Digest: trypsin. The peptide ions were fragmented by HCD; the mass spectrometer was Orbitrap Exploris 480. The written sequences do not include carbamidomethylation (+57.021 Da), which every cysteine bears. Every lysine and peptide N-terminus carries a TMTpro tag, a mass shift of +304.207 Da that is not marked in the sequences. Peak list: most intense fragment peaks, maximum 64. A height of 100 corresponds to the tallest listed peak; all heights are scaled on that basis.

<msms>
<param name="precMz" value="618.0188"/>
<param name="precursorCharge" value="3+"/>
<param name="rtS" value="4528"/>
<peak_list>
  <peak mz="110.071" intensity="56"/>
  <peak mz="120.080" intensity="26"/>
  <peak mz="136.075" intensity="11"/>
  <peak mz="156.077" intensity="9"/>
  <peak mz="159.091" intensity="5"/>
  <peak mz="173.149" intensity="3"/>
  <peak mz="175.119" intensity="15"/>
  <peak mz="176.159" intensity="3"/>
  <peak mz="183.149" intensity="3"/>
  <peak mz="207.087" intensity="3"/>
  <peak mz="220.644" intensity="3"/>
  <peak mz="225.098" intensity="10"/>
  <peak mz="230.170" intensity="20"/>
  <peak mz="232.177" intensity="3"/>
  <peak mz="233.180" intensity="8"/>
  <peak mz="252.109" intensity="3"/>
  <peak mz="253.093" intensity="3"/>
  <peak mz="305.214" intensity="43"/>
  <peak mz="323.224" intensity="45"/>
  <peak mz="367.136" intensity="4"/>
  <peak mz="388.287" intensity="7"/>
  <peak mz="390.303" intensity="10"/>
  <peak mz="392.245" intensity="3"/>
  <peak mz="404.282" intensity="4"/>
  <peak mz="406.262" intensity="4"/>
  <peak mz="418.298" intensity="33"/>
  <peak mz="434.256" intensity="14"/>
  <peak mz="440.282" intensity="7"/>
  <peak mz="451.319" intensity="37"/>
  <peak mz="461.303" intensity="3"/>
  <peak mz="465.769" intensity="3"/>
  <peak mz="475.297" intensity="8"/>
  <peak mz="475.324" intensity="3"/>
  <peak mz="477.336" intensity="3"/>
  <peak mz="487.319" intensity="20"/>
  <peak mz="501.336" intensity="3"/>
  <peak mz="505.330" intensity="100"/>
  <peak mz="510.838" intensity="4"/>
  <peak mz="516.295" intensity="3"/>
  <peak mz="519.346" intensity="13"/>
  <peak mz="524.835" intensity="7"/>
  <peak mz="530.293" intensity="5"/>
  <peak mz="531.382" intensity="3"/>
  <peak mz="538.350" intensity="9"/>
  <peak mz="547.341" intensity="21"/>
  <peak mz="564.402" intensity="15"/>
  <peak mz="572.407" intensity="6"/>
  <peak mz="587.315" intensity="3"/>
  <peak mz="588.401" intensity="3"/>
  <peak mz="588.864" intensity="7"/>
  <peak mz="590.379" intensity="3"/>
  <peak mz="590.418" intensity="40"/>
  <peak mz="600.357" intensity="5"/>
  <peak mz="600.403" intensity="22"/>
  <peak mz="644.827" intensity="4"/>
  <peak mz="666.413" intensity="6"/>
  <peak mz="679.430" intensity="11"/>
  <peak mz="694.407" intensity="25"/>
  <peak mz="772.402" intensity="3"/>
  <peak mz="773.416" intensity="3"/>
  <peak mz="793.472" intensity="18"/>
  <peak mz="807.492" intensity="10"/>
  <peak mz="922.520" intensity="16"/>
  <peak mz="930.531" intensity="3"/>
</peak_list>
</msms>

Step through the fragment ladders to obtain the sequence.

The precursor is at m/z 618.0188, its charge is 3+, and its neutral mass is 1851.035 Da.

For the y series, read from the C-terminus and start from water plus a proton (19.018):
y1 451.319: +432.301 = K(+304.21)
y2 564.402: +113.083 = L/I
y3 679.430: +115.028 = D
y4 793.472: +114.042 = N
y5 930.531: +137.059 = H
Last y ion to whole peptide (MH+): 921.51 = an unread stretch

b series read N-terminus first; origin at a proton (1.007):
b1 434.256: +433.249 = E with the terminal +304.21
b2 547.341: +113.085 = L/I
b3 694.407: +147.066 = F
b4 807.492: +113.085 = L/I
b5 922.520: +115.028 = D

Answer: the peptide is ELFLDHNDLK, with calculated mass 1851.039 Da. Caveat: nothing in these steps tells L from I.

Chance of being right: 99%
Ions assigned: 110.071 -> imm H, 305.214 -> intact tag, 451.319 -> y1+, 120.080 -> imm F, 694.407 -> b3+, 547.341 -> b2+, 793.472 -> y4+, 922.520 -> b5+, 564.402 -> y2+, 434.256 -> b1+, 519.346 -> a2+, 679.430 -> y3+, 807.492 -> b4+, 666.413 -> a3+, 530.293 -> b6++, 644.827 -> b8++, 367.136 -> int(DHN), 406.262 -> a1+, 465.769 -> y5++, 930.531 -> y5+, 587.315 -> b7++